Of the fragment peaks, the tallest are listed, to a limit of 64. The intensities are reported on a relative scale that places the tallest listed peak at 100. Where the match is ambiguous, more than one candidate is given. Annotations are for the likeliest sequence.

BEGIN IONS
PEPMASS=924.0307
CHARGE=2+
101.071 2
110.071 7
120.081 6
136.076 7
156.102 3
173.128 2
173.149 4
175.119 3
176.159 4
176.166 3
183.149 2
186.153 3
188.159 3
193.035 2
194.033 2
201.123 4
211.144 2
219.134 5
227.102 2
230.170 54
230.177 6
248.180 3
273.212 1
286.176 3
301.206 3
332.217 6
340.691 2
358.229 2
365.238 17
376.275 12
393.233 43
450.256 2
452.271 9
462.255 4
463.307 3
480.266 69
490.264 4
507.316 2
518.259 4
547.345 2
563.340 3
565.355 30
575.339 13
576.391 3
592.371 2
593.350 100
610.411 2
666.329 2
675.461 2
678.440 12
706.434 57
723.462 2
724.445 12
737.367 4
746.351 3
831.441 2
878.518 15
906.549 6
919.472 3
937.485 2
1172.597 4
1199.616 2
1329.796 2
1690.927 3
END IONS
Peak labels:
230.170	intact tag
273.212	a1
301.206	b1
358.229	b2
376.275	y1
463.307	y2
490.264	a3
518.259	b3
576.391	y3
675.461	y4
746.351	b5
1172.597	b9
1329.796	y10
Match: [+229.1629]-AGC[+57.0215]PMLALEVLSK[+229.1629], probability 90%
Chemical formula: C76[13C]8H145N17[15N]2O22S2 | Precursor mass error: +0.3 ppm | Bonds covered: 8 of 12 | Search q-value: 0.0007 | From protein: DmX-like protein 1 (DMXL1, Q9Y485) | Precursor neutral mass: 1846.047 Da | Stretches of unproven order: P4-M5, L6-E9

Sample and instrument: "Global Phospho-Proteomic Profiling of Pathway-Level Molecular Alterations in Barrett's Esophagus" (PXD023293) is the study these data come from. Organism(s): Homo sapiens. Enzyme: trypsin. Recorded on Q Exactive HF-X. The software merged each recognised isotope cluster into one peak at charge 1.